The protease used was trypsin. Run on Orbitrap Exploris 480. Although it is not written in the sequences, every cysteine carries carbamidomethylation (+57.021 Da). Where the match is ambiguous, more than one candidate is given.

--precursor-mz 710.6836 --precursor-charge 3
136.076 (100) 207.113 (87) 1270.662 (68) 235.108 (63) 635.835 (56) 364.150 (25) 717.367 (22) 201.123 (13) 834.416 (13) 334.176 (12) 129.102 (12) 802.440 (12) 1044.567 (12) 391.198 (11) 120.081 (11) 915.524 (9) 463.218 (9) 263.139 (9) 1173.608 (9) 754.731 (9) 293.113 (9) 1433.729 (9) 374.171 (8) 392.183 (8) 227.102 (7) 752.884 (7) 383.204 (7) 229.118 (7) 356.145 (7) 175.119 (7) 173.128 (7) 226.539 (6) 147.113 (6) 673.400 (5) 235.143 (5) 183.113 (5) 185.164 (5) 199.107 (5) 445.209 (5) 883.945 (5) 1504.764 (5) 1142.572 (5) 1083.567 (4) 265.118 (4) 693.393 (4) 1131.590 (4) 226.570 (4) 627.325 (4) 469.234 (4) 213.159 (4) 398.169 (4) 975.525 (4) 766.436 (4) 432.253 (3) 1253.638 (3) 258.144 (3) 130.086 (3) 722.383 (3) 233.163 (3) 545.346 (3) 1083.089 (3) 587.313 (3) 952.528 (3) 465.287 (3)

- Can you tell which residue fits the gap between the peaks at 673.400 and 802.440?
  Taking the difference yields 129.040, in agreement with glutamate (E), residue mass 129.043.

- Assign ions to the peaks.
  147.113 is y1 +K | 432.253 is y3 +RE | 673.400 is y5 +QL | 802.440 is y6 +E | 915.524 is y7 +I | 1044.567 is y8 +E | 1173.608 is y9 +E | 587.313 is y9++ | 1270.662 is y10 +P | 635.835 is y10++ | 1433.729 is y11 +Y | 717.367 is y11++ | 1504.764 is y12 +A | 752.884 is y12++ | 834.416 is y13++ +Y | 883.945 is y14++ +V | 235.108 is b2 +AY | 364.150 is b3 +E | 463.218 is b4 +V | 129.102 is y1-H2O | 130.086 is y1-NH3 | 258.144 is y2-H2O | 1253.638 is y10-NH3 | 627.325 is y10-NH3++ | 445.209 is b4-H2O | 207.113 is a2 | 199.107 is internal-PE-CO | 201.123 is internal-EV-CO | 227.102 is internal-PE | 229.118 is internal-EV | 235.143 is internal-VY-CO | 263.139 is internal-VY | 265.118 is internal-YE-CO | 293.113 is internal-YE | 334.176 is internal-VYA | 356.145 is internal-PEE | 374.171 is internal-YEV-H2O | 392.183 is internal-YEV | 398.169 is internal-YAY | 136.076 is imm. Y

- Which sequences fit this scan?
  * AYEVYAYPEEIEQLREK (very strong)

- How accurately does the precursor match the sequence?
  Error -1.3 ppm vs. calculated m/z 710.6845.

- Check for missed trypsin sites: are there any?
  1, on the C-terminal side of R15.

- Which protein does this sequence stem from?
  Glutamate--tRNA ligase (gltX, H9UAR2), residues 107 to 123.

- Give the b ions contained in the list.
  b2, b3 and b4.